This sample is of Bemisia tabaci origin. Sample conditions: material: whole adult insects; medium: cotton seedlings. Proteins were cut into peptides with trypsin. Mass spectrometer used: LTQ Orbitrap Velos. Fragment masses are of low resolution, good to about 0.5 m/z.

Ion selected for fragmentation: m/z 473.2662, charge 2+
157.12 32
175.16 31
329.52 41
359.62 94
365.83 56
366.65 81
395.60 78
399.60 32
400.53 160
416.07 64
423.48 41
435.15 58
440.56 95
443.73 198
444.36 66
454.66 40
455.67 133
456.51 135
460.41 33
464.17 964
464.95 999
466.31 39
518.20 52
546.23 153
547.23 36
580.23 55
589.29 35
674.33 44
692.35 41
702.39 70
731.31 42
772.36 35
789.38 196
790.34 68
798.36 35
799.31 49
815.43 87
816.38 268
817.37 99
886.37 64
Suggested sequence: RPYEKPR [confident, 98%]
Molecular formula: C42H68N14O11 | Calculated mass: 944.5192 Da | Precursor error: -1.4 ppm | Matched intensity: 36% | Source protein: Small ribosomal subunit protein uS4 (BEMITA_LOCUS8041, A0A9P0ADV5) | Protein positions: 19-25 | Organism: Bemisia tabaci | Measured neutral mass: 944.518 Da
Assignments:
- y1-H2O, 157.12
- y1, 175.16
- y3, 400.53
- precursor-H2O^2, 464.17
- a4, 518.20
- b4, 546.23
- b4 iso1, 547.23
- y5, 692.35
- y6-NH3, 772.36
- y6, 789.38
- y6 iso1, 790.34